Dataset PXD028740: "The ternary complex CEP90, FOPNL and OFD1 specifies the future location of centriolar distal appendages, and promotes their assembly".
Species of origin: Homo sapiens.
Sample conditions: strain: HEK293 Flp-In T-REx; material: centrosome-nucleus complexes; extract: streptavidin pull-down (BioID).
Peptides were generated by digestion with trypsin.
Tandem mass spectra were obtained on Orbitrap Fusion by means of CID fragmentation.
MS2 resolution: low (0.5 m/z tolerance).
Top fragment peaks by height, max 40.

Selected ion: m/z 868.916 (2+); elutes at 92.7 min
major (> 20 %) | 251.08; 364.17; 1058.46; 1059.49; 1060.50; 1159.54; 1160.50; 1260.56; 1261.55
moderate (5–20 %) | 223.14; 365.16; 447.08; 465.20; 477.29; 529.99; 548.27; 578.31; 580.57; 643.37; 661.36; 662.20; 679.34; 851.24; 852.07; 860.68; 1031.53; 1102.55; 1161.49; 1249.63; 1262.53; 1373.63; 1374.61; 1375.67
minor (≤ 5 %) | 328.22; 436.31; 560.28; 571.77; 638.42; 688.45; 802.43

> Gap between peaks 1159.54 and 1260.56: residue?
The match is threonine (T): gap 101.02, residue mass 101.05.

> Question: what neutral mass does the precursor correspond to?
Multiplying (m/z − 1.00728) by 2 gives a neutral mass of 1735.817 Da.

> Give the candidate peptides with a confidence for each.
SYLITTPC[Carbamidomethyl]YSDAFAK - very high

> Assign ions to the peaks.
223.14 (a2); 251.08 (b2); 364.17 (b3); 436.31 (y4); 477.29 (b4); 529.99 (y9²⁺); 560.28 (b5-H2O); 578.31 (b5); 638.42 (y6); 661.36 (b6-H2O); 662.20 (b6-H2O iso1); 679.34 (b6); 860.68 (precursor-NH3²⁺); 1058.46 (y9); 1059.49 (y9 iso1); 1159.54 (y10); 1160.50 (y10 iso1); 1260.56 (y11); 1261.55 (y11 iso1); 1373.63 (y12)

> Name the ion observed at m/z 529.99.
m/z 529.99 is y9²⁺: the last 9 residues (PCYSDAFAK), charge 2+.

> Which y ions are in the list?
y4, y6, y9, y10, y11 and y12.

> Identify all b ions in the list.
b2, b3, b4, b5 and b6.